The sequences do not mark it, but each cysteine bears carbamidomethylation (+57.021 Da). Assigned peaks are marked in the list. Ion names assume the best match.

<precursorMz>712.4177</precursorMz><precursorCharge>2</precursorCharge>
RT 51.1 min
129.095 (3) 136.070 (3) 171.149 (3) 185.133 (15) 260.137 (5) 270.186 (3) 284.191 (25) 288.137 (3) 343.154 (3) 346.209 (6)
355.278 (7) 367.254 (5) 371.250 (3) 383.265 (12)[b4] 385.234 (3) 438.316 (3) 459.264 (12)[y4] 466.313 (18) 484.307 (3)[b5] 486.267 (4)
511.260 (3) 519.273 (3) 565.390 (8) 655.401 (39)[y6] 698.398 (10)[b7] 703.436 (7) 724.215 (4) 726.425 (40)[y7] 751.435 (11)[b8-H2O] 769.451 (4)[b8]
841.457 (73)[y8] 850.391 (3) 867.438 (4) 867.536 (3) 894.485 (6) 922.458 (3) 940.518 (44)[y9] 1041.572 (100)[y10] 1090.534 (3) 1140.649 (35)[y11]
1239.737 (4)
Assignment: ALVVTVDAPVLGNR
Estimated probability: 0.99
Mods: none | Molecular formula: C63H110N18O19 | Intensity explained: 70% | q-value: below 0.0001 | Protein: 2-Hydroxyacid oxidase 2 (Hao2, Q9NYQ2) | Location: 152-165 | Species: Mus musculus | Measured neutral mass: 1422.821 Da

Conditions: In terms of species, the sample is from Mus musculus. Proteins were proteolysed with trypsin. For these measurements the instrument was TripleTOF 5600.